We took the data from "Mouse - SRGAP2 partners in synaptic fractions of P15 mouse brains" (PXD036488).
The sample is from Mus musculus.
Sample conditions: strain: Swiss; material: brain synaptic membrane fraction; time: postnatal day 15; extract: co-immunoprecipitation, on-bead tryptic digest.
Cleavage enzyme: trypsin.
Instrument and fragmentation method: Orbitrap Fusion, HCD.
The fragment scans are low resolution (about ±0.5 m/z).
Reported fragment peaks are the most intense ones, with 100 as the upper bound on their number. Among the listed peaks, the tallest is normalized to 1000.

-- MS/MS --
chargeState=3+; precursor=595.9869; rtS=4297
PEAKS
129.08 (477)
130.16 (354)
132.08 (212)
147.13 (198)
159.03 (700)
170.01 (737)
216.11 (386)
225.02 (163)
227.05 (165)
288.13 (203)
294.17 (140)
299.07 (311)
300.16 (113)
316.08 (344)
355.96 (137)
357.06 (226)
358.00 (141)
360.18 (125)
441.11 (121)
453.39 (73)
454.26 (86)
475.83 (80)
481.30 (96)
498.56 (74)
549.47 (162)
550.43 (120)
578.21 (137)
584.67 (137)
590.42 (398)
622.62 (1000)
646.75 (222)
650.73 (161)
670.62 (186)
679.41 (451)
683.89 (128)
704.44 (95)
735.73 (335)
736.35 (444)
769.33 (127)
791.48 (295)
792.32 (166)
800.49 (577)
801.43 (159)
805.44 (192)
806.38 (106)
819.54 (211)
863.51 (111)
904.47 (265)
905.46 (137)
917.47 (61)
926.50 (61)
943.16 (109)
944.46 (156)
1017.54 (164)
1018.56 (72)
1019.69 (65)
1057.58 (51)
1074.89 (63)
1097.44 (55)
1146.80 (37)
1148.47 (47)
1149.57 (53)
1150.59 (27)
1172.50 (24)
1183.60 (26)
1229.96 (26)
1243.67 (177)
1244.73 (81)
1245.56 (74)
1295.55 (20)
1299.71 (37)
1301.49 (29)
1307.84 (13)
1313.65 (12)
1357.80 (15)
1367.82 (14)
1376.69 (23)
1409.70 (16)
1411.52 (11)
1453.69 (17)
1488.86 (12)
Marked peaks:
mz,ion
622.62,y10(2+)
159.03,immonium W
800.49,y13(2+)
129.08,y1-18
679.41,y11(2+)
736.35,y12(2+)
316.08,b2
791.48,y13-18(2+)
904.47,y7
288.13,a2
147.13,y1
805.44,y6
1243.67,y10
1017.54,y8
294.17,y2
578.21,y4
905.46,y7 M+1
769.33,b6
441.11,y3
806.38,y6 M+1
1244.73,y10 M+1
498.56,b12(3+)
1018.56,y8 M+1
1146.80,y9
1357.80,y11
Ranking: {"WELNPEIVARHFFK": "99%"}
Modified residues: none | Intensity explained: 48% | Species: Mus musculus | Neutral mass: 1784.939 Da